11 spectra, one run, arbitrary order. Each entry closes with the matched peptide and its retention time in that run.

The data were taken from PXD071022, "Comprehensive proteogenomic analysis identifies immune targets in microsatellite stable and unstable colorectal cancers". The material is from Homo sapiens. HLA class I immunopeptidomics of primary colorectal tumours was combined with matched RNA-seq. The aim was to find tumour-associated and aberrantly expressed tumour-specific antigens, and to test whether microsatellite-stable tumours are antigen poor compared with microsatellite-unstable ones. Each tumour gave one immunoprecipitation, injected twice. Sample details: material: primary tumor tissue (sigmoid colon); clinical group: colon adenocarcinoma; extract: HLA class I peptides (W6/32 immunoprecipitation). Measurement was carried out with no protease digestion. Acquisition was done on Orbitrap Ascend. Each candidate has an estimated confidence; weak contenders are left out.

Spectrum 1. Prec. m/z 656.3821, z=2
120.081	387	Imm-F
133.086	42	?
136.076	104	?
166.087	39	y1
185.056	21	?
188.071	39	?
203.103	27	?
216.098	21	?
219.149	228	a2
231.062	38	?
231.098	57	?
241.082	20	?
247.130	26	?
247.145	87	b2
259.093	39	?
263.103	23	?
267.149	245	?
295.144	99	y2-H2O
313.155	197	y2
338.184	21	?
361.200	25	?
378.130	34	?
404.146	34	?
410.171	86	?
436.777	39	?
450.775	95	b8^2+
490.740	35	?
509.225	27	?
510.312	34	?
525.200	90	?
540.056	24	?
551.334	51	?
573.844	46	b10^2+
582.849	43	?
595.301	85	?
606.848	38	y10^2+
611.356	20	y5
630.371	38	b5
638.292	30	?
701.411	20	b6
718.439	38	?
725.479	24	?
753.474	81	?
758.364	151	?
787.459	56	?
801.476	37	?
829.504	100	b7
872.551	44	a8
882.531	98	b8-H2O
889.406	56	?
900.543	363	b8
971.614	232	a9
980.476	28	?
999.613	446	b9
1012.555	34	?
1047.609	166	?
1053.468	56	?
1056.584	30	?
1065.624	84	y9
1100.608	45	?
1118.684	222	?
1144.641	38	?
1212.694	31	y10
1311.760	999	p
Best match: VFLNRAKAVFF [0.99]
tR = 90.0 min

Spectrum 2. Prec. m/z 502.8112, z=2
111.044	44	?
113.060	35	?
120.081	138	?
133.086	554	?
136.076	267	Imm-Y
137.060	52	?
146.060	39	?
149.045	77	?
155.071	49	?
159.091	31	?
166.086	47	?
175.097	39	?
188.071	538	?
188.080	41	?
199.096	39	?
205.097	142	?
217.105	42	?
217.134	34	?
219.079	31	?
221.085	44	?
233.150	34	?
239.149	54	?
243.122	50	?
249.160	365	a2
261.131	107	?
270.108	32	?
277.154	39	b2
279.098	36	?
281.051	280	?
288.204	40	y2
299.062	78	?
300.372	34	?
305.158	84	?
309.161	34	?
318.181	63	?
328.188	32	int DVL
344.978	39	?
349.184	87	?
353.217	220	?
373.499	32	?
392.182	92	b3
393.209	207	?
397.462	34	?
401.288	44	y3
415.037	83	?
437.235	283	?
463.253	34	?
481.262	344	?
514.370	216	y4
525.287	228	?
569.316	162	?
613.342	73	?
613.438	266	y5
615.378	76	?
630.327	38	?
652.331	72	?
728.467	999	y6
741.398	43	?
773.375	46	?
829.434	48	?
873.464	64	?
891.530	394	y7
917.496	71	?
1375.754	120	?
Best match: IYDVLIRL [0.99]
tR = 106.0 min

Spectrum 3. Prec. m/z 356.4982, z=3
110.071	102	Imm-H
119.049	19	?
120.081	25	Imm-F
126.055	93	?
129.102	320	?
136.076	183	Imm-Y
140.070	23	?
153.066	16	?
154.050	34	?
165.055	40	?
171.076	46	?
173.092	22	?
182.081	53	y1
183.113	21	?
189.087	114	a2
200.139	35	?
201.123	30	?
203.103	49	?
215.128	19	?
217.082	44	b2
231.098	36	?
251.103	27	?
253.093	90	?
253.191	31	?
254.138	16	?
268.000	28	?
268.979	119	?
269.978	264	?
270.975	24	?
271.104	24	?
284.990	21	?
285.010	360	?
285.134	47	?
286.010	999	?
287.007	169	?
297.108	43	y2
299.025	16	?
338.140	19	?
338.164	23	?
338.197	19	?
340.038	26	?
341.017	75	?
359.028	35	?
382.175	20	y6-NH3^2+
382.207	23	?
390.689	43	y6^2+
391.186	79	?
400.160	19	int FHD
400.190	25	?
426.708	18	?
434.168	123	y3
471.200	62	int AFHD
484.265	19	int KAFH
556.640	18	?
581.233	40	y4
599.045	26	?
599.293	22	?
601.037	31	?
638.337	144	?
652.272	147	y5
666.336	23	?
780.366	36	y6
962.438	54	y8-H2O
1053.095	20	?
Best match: SEAKAFHDY [0.99]
tR = 31.7 min

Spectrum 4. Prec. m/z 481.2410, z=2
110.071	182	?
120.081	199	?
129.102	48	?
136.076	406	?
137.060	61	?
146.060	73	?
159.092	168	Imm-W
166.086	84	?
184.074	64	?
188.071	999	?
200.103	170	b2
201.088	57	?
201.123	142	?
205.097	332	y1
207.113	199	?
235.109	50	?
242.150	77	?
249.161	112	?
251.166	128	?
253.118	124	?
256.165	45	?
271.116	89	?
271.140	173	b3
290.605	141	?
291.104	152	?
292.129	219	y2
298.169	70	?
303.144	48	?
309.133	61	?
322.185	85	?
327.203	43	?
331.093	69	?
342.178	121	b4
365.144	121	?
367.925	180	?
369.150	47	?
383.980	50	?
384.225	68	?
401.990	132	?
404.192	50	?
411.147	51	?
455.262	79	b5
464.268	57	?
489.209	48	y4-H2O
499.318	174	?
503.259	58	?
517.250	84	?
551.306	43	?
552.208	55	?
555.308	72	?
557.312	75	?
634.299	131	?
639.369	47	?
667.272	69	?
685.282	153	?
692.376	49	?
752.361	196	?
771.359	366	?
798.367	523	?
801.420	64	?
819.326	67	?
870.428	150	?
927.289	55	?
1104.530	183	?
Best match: AQAALQSSW [0.99]
tR = 64.9 min

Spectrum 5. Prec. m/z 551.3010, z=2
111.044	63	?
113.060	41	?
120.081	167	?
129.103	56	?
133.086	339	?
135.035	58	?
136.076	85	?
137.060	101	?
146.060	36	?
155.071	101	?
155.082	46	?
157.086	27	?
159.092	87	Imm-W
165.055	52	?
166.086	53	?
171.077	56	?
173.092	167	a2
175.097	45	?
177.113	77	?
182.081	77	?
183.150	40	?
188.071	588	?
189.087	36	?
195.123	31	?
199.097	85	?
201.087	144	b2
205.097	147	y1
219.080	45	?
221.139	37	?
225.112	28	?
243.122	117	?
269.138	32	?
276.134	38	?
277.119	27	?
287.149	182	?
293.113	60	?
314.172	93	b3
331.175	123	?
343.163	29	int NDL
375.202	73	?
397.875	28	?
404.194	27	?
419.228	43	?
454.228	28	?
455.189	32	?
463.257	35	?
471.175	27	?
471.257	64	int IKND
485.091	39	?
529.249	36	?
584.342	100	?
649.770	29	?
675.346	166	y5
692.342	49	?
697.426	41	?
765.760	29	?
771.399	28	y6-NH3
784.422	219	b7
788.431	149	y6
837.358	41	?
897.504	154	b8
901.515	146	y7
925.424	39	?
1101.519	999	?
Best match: AEIIKNDLW [0.99]
tR = 84.1 min

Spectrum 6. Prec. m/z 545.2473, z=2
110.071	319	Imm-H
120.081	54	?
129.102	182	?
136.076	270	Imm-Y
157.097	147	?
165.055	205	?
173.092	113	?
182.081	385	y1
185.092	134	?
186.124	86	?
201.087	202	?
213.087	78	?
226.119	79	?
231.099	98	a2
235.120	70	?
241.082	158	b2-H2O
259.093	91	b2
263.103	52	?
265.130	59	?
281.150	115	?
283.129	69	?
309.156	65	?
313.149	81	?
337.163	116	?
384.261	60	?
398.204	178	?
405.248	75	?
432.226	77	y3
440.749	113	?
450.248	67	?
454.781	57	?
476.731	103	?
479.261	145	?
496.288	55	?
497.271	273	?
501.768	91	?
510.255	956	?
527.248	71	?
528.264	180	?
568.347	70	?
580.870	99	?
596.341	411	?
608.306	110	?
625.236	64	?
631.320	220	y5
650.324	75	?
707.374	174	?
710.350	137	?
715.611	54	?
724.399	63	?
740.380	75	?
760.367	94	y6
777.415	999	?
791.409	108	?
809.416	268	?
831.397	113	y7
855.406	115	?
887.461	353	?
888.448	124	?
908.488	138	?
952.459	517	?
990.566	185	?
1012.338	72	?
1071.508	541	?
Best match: EEAEAQHLY [0.99]
Looks chimeric with: SPQPDGKVVY, charge 2, m/z 545.28; its peaks: 185.092 b2, 281.150 y2, 313.149 b3, 710.350 b7, 777.415 y7, 809.416 b8, 908.488 b9
tR = 40.1 min

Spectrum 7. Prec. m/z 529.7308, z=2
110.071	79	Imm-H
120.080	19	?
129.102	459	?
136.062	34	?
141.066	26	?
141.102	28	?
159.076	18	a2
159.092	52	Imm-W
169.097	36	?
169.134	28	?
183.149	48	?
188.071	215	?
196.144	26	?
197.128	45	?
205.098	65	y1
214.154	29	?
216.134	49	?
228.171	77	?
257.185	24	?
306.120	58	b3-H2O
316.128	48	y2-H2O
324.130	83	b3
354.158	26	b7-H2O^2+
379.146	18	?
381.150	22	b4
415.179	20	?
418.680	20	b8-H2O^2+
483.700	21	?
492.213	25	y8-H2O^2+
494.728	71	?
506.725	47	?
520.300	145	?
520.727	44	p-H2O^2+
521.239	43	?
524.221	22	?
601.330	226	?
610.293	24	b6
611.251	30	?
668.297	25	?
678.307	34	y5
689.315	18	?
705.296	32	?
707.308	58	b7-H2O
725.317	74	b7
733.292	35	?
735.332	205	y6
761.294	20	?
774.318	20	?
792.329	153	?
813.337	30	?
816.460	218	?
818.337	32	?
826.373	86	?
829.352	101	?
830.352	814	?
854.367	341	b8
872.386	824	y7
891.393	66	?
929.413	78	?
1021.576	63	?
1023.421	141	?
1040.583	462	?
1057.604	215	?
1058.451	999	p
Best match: GEHGTKDEW [0.99]
tR = 24.7 min

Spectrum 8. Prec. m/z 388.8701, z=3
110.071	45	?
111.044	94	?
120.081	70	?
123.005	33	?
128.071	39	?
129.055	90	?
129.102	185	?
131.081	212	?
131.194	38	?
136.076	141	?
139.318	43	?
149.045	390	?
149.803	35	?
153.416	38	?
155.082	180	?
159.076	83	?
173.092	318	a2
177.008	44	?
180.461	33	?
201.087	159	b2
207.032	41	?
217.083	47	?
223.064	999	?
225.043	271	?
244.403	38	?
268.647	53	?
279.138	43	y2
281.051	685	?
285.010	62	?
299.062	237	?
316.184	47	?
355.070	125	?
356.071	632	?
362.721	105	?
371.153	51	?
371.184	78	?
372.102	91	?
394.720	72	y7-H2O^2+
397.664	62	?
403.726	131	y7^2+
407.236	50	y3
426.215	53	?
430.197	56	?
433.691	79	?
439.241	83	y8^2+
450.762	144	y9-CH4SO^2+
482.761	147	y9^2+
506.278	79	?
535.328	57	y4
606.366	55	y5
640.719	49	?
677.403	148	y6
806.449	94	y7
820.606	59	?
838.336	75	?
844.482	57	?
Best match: AESAEAAKKM[+15.9949]L [0.99]
tR = 24.8 min

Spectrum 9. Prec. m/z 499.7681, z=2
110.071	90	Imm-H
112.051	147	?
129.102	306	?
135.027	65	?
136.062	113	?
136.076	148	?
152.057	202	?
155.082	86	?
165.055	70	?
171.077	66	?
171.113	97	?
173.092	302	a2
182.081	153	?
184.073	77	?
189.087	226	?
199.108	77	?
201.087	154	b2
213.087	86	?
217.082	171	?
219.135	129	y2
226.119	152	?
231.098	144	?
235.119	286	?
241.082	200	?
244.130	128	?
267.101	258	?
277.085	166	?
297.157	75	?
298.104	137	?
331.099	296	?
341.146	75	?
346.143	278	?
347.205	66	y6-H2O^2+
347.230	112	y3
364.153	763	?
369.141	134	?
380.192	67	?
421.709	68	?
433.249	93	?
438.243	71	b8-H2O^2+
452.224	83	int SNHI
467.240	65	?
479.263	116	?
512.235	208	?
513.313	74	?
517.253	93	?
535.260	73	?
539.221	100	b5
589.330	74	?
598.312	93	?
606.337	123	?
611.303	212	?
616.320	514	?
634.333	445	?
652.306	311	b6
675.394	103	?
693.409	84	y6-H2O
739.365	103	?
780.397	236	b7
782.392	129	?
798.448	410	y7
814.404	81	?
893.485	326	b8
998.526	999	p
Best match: AESNHIKLS [0.99]
tR = 24.2 min

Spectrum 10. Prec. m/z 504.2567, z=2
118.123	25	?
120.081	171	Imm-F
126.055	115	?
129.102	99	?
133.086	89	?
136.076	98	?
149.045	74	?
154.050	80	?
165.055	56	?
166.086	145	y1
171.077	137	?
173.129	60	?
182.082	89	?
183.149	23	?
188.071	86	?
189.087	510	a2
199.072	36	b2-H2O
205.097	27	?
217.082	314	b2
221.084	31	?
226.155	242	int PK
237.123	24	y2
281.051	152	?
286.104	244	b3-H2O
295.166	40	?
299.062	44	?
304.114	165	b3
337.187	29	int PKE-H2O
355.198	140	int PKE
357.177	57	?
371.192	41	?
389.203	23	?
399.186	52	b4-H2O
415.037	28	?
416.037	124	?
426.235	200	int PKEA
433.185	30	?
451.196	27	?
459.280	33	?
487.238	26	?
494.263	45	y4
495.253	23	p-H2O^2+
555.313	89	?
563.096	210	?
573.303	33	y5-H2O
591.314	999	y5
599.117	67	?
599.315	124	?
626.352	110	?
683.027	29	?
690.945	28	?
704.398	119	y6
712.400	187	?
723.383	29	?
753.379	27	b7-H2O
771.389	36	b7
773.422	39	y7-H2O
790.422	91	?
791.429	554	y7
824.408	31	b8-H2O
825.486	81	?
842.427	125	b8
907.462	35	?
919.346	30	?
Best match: SESLPKEAF [0.99]
tR = 57.5 min

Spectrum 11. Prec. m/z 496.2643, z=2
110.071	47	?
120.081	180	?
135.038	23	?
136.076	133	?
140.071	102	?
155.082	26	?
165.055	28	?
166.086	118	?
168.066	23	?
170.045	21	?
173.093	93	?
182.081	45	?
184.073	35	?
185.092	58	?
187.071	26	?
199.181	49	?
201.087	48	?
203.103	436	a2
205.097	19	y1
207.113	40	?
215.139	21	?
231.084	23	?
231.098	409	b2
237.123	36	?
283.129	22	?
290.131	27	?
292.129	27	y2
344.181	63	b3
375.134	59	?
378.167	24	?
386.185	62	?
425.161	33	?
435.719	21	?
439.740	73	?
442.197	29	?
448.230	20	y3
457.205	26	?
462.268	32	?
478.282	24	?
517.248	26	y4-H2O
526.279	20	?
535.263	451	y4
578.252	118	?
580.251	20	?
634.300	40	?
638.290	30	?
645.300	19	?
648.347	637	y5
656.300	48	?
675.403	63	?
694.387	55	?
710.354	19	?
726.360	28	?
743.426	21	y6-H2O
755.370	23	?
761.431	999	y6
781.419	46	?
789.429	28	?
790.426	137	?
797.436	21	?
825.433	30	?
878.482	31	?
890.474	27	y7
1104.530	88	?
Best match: TEIISRSW [0.99]
tR = 64.8 min